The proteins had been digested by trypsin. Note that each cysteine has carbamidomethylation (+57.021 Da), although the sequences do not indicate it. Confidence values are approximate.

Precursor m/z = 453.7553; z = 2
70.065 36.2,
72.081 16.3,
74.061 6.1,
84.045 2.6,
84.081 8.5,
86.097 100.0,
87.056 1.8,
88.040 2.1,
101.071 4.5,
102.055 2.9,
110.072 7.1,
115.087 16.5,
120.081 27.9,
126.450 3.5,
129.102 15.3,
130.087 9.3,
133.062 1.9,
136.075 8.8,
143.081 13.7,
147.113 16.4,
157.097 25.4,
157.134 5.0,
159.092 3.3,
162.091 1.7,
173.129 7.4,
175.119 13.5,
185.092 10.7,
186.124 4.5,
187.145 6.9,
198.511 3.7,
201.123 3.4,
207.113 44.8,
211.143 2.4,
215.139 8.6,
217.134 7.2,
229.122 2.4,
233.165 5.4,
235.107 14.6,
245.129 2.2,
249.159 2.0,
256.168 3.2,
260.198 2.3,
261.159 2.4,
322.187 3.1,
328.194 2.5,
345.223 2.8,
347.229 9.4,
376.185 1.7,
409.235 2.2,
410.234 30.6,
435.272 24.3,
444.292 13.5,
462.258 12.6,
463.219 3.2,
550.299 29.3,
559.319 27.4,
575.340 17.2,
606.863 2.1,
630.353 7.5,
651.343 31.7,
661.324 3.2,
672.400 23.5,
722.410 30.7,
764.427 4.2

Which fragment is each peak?
m/z 72.081: immonium V
m/z 86.097: immonium L/I
m/z 88.040: immonium D
m/z 120.081: immonium F
m/z 175.119: y(1)+
m/z 207.113: a(2)+
m/z 233.165: int FI-CO
m/z 235.107: b(2)+
m/z 261.159: int FI
m/z 328.194: y(3)-NH3+
m/z 345.223: y(3)+
m/z 376.185: int FID
m/z 410.234: y(7)++
m/z 444.292: y(4)+
m/z 463.219: b(4)+
m/z 559.319: y(5)+
m/z 672.400: y(6)+

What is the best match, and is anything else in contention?
SFIDVVAR [near certain, 99%]

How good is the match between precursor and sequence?
Referenced to the computed m/z of 453.7558, the error is -1.1 ppm.

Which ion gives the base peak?
At m/z 86.097 the ion is immonium L/I, which denotes the immonium ion of leucine or isoleucine.